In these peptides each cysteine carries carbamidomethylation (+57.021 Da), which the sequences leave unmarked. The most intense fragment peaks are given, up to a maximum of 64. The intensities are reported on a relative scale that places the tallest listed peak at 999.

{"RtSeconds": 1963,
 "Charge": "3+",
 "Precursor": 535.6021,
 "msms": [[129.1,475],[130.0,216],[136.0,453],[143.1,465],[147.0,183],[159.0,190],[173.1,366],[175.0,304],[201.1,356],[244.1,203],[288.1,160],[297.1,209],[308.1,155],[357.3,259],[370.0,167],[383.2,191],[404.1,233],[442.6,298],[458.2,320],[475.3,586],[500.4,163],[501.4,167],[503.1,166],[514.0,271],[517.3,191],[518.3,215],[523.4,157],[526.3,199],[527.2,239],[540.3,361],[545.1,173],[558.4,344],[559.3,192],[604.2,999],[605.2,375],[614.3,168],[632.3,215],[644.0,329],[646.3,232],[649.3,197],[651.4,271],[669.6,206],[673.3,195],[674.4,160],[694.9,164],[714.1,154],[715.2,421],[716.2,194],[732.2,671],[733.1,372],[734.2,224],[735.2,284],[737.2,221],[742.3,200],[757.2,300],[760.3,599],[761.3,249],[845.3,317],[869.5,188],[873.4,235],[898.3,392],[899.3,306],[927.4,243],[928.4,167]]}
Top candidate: KDTLSSQLQEANDR (confident)
Modified residues: none | Elemental formula: C64H109N21O27 | Mass error: +2.7 ppm | Intensity explained: 38% | Bonds covered: 11 of 13 | From protein: Uncharacterized protein (A0A913XQA7) | Residues whose order the peaks leave open: K1-D2, N12-D13
Fragment matches: 173.1 b3++, 175.0 y1, 244.1 b2, 404.1 y3, 458.2 b4, 475.3 y4, 501.4 b9++, 527.2 b5-H2O, 545.1 b5, 604.2 y5, 605.2 y5 isotope, 614.3 b6-H2O, 632.3 b6, 732.2 y6, 733.1 y6 isotope, 760.3 b7, 761.3 b7 isotope, 845.3 y7, 873.4 b8

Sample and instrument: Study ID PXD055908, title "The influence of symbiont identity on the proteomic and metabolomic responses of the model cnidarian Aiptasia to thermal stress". Taxonomy: Exaiptasia diaphana. The sample: material: host tissue fraction (symbionts removed). Digestion enzyme: trypsin. Mass spectrometer: Orbitrap Fusion Lumos. Fragmentation method: HCD. MS2 resolution: low (0.5 m/z tolerance).